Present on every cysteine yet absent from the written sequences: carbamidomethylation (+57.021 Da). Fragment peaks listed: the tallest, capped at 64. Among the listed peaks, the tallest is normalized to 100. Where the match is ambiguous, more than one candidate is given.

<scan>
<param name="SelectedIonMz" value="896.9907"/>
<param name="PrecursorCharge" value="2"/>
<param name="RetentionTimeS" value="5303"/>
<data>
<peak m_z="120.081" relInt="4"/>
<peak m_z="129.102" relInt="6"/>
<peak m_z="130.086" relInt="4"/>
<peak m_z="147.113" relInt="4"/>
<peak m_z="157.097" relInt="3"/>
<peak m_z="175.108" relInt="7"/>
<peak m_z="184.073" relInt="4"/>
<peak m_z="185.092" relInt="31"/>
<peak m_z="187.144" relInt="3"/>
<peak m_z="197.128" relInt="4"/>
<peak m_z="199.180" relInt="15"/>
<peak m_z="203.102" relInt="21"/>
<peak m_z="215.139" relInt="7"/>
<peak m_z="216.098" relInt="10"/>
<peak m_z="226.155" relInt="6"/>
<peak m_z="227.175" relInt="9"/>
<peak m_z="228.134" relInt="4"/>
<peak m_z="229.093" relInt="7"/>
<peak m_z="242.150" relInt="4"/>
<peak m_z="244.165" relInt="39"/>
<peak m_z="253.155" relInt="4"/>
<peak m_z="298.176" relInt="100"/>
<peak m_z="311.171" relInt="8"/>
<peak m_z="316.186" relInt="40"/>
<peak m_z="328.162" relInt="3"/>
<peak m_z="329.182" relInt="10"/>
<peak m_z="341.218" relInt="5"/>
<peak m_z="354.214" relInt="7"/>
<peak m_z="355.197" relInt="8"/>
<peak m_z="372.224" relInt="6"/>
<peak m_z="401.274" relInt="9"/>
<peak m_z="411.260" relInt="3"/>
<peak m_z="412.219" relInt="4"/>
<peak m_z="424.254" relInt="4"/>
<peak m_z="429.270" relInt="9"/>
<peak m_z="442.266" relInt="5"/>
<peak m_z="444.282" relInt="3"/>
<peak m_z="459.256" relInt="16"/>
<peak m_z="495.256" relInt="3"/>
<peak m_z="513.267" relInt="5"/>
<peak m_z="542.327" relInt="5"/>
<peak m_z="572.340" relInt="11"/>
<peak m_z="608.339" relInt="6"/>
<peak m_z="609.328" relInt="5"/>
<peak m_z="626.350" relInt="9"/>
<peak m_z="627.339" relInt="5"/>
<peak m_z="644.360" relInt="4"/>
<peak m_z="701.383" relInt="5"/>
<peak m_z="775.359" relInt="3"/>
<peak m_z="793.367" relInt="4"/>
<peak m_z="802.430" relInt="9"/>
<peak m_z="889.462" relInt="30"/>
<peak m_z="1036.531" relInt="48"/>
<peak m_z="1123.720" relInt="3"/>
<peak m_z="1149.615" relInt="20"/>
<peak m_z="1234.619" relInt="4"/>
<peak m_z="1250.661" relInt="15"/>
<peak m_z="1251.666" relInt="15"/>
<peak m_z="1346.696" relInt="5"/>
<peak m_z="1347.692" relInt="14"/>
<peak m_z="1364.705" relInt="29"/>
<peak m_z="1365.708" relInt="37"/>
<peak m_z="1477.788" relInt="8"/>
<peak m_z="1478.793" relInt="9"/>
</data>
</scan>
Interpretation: TTLINTLFSTELSQPK
P(correct): 0.99
Modified residues: none; Theoretical neutral mass: 1791.9618 Da; Error: +2.8 ppm; Share of listed intensity explained: 88%; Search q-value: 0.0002; Protein's organism: Phaffia rhodozyma; Measured neutral mass: 1791.967 Da; Residues whose order the peaks leave open: none
Peak labels: 120.081 is imm(F), 129.102 is y1-H2O, 130.086 is y1-NH3, 147.113 is y1, 175.108 is a2, 185.092 is b2-H2O, 187.144 is int TL-CO, 197.128 is int TL-H2O, 199.180 is int LI-CO, 203.102 is b2, 215.139 is int TL, 216.098 is int NT, 226.155 is y2-H2O, 227.175 is int LI, 228.134 is int IN, 244.165 is y2, 298.176 is b3-H2O, 311.171 is int INT-H2O, 316.186 is b3, 329.182 is int INT, 341.218 is int LIN, 354.214 is y3-H2O, 355.197 is y3-NH3, 372.224 is y3, 401.274 is a4, 411.260 is b4-H2O, 429.270 is b4, 442.266 is int TLIN, 459.256 is y4, 572.340 is y5, 626.350 is b6-H2O, 627.339 is b6-NH3, 644.360 is b6, 701.383 is y6, 802.430 is y7, 889.462 is y8, 1036.531 is y9, 1149.615 is y10, 1250.661 is y11, 1251.666 is y11 M+1, 1346.696 is y12-H2O, 1364.705 is y12, 1365.708 is y12 M+1, 1477.788 is y13, 1478.793 is y13 M+1

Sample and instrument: Source organism: Phaffia rhodozyma. Experimental condition: strain: CBS 6938; material: cells; time: 12 h culture; extract: K-ε-GG ubiquitin remnant peptide enrichment. Proteolytic enzyme: trypsin. The measurements used Q Exactive HF-X as the mass spectrometer and HCD for fragmentation.